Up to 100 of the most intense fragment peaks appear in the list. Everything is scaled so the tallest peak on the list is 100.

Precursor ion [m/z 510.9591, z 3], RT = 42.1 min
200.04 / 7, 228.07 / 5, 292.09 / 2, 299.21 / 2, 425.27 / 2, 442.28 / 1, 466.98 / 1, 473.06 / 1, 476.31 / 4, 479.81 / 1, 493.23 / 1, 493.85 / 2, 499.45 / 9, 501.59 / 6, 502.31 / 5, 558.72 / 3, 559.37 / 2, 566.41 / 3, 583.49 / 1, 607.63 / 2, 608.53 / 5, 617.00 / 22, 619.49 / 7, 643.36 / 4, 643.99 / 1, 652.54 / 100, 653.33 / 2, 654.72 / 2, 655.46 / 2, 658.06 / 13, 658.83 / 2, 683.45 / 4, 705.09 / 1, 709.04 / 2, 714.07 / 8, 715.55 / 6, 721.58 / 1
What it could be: {"NLATTFGDKPVIVR": 0.99}
Modified residues: none | Chemical formula: C69H115N19O20 | Calculated mass: 1529.8566 Da | Error: -0.7 ppm | Explained intensity: 58%
Peaks accounted for:
200.04	a2
228.07	b2
617.00	y11++
643.36	y12-H2O++
652.54	y12++
709.04	y13++

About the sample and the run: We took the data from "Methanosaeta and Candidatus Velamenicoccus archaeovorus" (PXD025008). Differential ultracentrifugation (10 000 S and 100 S), protein extraction, SDS-PAGE with 10 slices per lane, in-gel trypsin digestion, C18 ZipTip cleanup, Easy-nLC II nano-HPLC with LTQ Orbitrap Velos MS/MS. Recorded for this sample: run type: fraction series; organism: Methanosaeta and Candidatus Velamenicoccus archaeovorus (enrichment culture); material: cells; medium: methanogenic medium with limonene as carbon source; extract: 10 000 S pellet (10kS cells); fraction: gel slice 04. The digesting enzyme was trypsin. Fragmentation by CID; spectra measured on LTQ Orbitrap Velos. The fragment scans are low resolution (about ±0.5 m/z).